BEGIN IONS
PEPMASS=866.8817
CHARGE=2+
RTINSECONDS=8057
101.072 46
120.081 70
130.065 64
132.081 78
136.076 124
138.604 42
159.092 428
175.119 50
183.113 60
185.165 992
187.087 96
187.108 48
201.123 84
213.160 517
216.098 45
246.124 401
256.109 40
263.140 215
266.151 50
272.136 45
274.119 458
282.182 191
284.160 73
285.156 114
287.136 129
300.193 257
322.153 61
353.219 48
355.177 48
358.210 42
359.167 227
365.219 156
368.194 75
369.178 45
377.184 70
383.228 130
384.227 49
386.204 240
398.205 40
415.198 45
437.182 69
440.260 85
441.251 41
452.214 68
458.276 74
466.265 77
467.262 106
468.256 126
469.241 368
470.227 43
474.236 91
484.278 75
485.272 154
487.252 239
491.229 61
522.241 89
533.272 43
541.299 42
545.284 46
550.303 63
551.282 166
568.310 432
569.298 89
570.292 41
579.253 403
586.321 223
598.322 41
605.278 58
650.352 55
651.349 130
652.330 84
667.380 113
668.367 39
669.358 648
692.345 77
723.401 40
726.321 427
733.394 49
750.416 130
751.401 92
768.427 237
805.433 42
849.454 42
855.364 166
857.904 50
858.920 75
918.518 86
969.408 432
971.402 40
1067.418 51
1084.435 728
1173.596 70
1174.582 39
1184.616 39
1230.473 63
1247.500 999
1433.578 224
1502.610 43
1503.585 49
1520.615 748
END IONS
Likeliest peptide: LVSWYDNEFGYSN[-17.0265]R
ID confidence: 75%
Assigned peaks:
ion	m/z
Imm-F	120.081
Imm-Y	136.076
Imm-W	159.092
y_1	175.119
a_2	185.165
internal-VS	187.108
b_2	213.160
internal-SW-CO	246.124
internal-SW-H2O	256.109
y_2	272.136
internal-SW	274.119
b_3-H2O	282.182
b_3	300.193
y_3	359.167
internal-SWY	437.182
y_5	579.253
y_6	726.321
y_7	855.364
y_8	969.408
y_9-NH3	1067.418
y_9	1084.435
y_10-NH3	1230.473
y_10	1247.500
y_11	1433.578
y_12-H2O	1502.610
y_12-NH3	1503.585
y_12	1520.615

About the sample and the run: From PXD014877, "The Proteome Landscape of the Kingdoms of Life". Enzymatic digestion was performed using trypsin. Fragmentation was carried out by HCD, with Q Exactive as the instrument.